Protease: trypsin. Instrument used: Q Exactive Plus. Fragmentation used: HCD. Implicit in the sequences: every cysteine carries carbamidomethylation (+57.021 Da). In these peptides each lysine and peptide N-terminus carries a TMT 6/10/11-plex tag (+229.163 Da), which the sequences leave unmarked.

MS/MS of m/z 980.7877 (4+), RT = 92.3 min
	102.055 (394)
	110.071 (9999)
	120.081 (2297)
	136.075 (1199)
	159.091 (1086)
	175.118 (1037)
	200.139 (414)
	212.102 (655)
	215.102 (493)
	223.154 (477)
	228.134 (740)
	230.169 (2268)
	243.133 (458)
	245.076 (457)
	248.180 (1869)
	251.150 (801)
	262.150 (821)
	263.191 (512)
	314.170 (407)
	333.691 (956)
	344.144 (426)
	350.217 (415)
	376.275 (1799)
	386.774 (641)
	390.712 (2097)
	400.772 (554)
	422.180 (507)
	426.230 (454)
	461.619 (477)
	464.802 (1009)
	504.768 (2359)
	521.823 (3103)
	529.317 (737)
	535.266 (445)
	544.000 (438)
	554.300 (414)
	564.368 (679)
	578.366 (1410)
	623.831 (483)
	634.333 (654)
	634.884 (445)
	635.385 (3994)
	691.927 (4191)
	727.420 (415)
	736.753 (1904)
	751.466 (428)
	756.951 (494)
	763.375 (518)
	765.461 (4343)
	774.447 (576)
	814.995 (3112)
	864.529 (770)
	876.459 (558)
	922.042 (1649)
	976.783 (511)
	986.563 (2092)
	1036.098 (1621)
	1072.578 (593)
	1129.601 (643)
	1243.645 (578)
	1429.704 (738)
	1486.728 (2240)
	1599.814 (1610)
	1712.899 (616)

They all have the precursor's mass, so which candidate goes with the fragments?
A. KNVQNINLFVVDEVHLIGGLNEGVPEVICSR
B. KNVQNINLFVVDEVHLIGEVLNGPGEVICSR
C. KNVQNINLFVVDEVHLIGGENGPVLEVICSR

Candidate C.

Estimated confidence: confident
Interpreted peaks: y_1 175.118; y_2 262.150; y_3 422.180; y_4 535.266; y_5 634.333; y_6 763.375; y_7 876.459; y_9 1072.578; y_10 1129.601; y_11 1243.645; y_13 1429.704; y_14 1486.728; y_15 1599.814; y_16 1712.899; b_3^2 400.772; b_4^2 464.802; b_5^2 521.823; b_6^2 578.366; b_7^2 635.385; b_8^2 691.927; b_9^2 765.461; b_10^2 814.995; b_11^2 864.529; b_12^2 922.042; b_13^2 986.563; b_14^2 1036.098; b_15^3 736.753; b_16^3 774.447; b_9-NH3^2 756.951; internal VQ-CO 200.139; internal VD 215.102; internal HL-CO 223.154; internal VQ 228.134; internal LE 243.133; internal DE 245.076; internal HL 251.150; internal VVD 314.170; internal VDE 344.144; internal VHL 350.217; imm(E) 102.055; imm(H) 110.071; imm(F) 120.081; whole tag 230.169